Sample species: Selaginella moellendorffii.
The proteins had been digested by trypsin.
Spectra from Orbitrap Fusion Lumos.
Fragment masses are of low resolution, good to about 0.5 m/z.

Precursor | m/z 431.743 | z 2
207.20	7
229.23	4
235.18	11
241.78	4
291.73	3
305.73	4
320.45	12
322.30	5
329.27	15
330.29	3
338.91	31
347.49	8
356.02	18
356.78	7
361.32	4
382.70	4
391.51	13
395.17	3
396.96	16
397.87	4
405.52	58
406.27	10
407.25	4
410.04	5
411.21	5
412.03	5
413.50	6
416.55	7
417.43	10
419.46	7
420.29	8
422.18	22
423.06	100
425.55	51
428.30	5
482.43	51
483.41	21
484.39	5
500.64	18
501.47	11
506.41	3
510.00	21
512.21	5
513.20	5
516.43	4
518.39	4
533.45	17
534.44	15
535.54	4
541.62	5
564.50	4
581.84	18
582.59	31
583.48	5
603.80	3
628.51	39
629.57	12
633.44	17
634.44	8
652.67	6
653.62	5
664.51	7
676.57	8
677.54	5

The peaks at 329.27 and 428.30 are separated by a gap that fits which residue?
The observed gap, 99.03, agrees with the residue mass of valine (V), 99.07.

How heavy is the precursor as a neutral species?
The expression (m/z − 1.00728) × 2 evaluates to 861.471 Da.

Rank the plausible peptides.
YASLVGPR
Assignment confidence: fairly confident, 90%
Also possible: none found

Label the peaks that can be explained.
[(207.20, "a2+"), (235.18, "b2+"), (322.30, "b3+"), (329.27, "y3+"), (417.43, "b4-H2O+"), (423.06, "p-H2O++"), (428.30, "y4+"), (516.43, "b5-H2O+"), (628.51, "y6+"), (629.57, "y6+ 13C")]

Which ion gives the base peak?
That peak, m/z 423.06, is p-H2O++: the whole peptide after loss of water.

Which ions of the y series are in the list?
y3, y4 and y6.